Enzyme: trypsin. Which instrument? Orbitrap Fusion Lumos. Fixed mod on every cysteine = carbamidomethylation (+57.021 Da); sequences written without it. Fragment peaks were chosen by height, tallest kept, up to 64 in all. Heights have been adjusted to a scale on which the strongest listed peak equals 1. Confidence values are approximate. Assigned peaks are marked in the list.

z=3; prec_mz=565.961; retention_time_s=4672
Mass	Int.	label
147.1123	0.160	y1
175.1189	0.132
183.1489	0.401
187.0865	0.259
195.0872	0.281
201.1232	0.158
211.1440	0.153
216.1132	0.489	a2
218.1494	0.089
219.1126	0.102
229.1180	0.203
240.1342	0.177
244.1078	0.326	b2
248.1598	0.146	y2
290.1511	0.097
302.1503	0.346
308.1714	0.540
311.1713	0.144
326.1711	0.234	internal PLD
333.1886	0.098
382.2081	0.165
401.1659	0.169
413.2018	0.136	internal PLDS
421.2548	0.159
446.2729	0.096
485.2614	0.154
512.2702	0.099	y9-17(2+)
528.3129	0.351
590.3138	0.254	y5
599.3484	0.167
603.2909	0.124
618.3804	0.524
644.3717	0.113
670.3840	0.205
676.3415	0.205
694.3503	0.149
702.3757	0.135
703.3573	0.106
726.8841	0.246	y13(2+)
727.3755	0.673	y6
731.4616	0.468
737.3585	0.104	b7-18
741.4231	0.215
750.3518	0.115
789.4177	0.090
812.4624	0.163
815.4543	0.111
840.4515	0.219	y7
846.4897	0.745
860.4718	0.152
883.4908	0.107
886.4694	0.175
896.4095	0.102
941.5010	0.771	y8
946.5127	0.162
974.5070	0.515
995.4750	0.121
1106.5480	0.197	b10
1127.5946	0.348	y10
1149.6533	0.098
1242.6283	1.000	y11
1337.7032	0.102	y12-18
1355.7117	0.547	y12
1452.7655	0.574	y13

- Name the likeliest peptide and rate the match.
  1) GWPLDSVTLHNEVTK [very high]